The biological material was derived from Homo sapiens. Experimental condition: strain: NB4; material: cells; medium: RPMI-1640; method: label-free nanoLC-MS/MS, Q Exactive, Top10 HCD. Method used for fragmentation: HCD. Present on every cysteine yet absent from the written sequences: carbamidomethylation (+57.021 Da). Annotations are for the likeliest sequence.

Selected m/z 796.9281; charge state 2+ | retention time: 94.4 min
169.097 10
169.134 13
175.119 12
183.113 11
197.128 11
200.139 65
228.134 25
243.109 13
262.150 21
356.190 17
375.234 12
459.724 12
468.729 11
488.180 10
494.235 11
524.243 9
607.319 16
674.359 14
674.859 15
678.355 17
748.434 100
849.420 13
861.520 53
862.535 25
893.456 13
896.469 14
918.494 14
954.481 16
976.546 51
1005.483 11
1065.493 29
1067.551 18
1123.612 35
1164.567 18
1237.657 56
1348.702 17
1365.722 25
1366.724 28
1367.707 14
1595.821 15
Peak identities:
y1	175.12
a2	200.14
b2	228.13
int(QN)	243.11
y2	262.15
b3	356.19
y3	375.23
y11-H2O++	674.36
y11-H2O++ 13C	674.86
y6	748.43
y7	861.52
y8	976.55
y9	1123.61
y10	1237.66
y11-NH3	1348.70
y11	1365.72
y11 13C	1366.72
First choice: NIQNFDLPYLISR, confident
Share of listed intensity explained: 63% | Species: Homo sapiens | Precursor neutral mass: 1591.842 Da | Order not fixed by the main ion series: N1-I2, P8-L10